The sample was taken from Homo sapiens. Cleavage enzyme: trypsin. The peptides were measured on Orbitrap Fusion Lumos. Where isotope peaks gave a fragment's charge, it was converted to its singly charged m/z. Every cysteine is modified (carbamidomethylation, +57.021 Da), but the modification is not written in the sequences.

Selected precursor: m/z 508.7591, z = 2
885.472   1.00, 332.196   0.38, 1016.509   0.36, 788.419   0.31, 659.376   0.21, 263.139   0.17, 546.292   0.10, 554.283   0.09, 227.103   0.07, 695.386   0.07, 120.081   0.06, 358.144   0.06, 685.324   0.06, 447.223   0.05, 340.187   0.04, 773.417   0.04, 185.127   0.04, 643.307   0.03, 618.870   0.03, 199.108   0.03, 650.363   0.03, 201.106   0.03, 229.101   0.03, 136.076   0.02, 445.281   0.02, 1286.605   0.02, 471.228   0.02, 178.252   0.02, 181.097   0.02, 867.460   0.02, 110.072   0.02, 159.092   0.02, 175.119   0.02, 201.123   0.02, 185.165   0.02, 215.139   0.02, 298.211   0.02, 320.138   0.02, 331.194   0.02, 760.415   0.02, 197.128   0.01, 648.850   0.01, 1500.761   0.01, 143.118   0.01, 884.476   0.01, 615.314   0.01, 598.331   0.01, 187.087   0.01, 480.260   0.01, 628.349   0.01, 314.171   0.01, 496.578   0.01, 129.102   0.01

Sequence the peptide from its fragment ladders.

The 2+ precursor at m/z 508.7591 corresponds to a neutral mass of 1015.504 Da.

y ions in order from the C-terminus, measured from water plus a proton (19.018):
y1 185.127: +166.109 = R(+10.01)
y2 332.196: +147.069 = F
y3 447.223: +115.027 = D
y4 546.292: +99.069 = V
y5 659.376: +113.084 = L/I
y6 788.419: +129.043 = E
y7 885.472: +97.053 = P
Last y -> MH+ (whole peptide): 131.04 = M

The b series is read from the N-terminus and starts from a proton (1.007):
b2 229.101: +228.094 = maybe D + L/I, or E + V, or M + P, or N + N; order not shown
b3 358.144: +129.043 = E
b4 471.228: +113.084 = L/I
b6 685.324: +214.096 = maybe D + V; order not shown
Last b ion to MH+ minus water: 313.18 = unidentified residues

MPELVDFR[Label:13C(6)15N(4)] is the matched peptide, and its calculated mass is 1015.504 Da. The steps do not tell L from I, so the letters chosen there are not shown by the ladders.

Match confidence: 99%
Ions assigned: 185.127 (y1), 332.196 (y2), 447.223 (y3), 546.292 (y4), 659.376 (y5), 788.419 (y6), 885.472 (y7), 229.101 (b2), 358.144 (b3), 471.228 (b4), 685.324 (b6), 867.460 (y7-H2O), 201.106 (a2), 1016.509 (precursor), 199.108 (internal PE-CO), 227.103 (internal PE), 340.187 (internal PEL), 554.283 (internal PELVD), 120.081 (imm. F)